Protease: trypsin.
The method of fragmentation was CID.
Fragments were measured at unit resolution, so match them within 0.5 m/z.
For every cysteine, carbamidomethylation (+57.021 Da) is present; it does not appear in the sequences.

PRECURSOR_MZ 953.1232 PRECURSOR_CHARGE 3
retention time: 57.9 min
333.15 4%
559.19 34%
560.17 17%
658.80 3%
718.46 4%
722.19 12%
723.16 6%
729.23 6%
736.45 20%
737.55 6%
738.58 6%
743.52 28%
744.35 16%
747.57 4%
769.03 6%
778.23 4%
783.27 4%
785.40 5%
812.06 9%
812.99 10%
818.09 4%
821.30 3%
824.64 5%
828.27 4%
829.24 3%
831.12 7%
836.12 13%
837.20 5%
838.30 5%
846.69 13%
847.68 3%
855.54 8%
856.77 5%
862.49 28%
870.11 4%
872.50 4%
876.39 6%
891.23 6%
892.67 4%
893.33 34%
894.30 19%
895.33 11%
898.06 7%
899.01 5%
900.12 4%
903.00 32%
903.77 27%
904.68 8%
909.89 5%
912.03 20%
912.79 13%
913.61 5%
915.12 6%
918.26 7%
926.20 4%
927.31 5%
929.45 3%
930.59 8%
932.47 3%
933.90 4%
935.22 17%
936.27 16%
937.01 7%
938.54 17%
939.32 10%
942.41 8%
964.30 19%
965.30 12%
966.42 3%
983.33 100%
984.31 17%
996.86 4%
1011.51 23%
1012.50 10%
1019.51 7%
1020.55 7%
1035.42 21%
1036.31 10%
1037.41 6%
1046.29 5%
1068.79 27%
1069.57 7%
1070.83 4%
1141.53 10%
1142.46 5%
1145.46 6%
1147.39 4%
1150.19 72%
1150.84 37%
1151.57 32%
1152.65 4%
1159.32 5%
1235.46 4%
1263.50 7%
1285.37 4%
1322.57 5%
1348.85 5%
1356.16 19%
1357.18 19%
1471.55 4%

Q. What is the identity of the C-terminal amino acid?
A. Residue: lysine (K).

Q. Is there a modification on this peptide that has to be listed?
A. The answer is no.

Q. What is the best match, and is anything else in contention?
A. VGGLNHSHATQDLYESIAAGNYPEWK
ID confidence: 99%

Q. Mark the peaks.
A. 559.19 y4; 722.19 y5; 836.12 y6; 893.33 y7; 964.30 y8; 1035.42 y9; 1235.46 y11; 942.41 y16^2; 1322.57 y23^2; 855.54 b16^2; 912.03 b17^2; 983.33 b19^2; 1011.51 b20^2; 1068.79 b21^2; 1150.19 b22^2; 1356.16 b25^2; 903.00 b17-18^2; 938.54 b18-18^2; 812.06 b15^2 or y14-18^2; 1141.53 b22-17^2 or b22-18^2; 723.16 y5 isotope; 837.20 y6 isotope; 894.30 y7 isotope; 965.30 y8 isotope; 1036.31 y9 isotope

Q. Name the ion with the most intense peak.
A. The identity of the m/z 983.33 peak is b19^2: the first 19 residues (VGGLNHSHATQDLYESIAA), charge 2+.

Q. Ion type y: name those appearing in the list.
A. y4, y5, y6, y7, y8, y9, y11, y16 and y23.

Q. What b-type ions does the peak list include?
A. b16, b17, b19, b20, b21, b22 and b25.